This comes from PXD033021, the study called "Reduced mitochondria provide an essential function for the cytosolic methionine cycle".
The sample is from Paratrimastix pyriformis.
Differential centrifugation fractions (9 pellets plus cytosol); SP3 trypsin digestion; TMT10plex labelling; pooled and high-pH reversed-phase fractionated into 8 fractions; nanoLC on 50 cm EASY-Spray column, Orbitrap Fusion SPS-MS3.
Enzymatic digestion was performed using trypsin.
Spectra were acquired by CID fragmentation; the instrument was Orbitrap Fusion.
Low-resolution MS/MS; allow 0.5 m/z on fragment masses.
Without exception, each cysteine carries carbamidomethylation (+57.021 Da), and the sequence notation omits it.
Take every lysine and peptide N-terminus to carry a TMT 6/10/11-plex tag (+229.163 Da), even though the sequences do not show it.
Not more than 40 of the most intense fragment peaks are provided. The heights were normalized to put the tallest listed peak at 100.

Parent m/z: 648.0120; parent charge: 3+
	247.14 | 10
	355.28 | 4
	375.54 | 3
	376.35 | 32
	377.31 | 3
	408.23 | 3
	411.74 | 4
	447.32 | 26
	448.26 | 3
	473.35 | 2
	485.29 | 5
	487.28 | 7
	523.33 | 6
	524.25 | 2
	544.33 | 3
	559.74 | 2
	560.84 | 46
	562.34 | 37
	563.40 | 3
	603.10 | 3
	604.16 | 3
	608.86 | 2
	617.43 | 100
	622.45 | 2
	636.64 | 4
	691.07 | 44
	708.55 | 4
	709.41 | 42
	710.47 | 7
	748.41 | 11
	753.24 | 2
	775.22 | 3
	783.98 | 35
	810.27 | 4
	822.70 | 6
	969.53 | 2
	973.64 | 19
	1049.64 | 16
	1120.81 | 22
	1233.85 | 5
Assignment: MYTQGYFIFDAK [99%]
Calculated monoisotopic mass: 1941.0112 Da
Share of listed intensity explained: 87%
Bond coverage: 7 of 11
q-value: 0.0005
From protein: Pyruvate:ferredoxin oxidoreductase (PAPYR_7937, A0ABQ8UEB4)
Measured neutral mass: 1941.014 Da
Termini: one end was not made by the enzyme
Order not fixed by the main ion series: M1-G5
Marked peaks: [(376.35, "y1"), (447.32, "y2"), (562.34, "y3"), (709.41, "y4"), (355.28, "y4++"), (822.70, "y5"), (411.74, "y5++"), (969.53, "y6"), (485.29, "y6++"), (810.27, "b5"), (973.64, "b6"), (487.28, "b6++"), (1120.81, "b7"), (560.84, "b7++"), (1233.85, "b8"), (617.43, "b8++"), (691.07, "b9++"), (748.41, "b10++"), (783.98, "b11++"), (544.33, "y3-H2O"), (377.31, "y1 iso1"), (448.26, "y2 iso1"), (563.40, "y3 iso1"), (710.47, "y4 iso1")]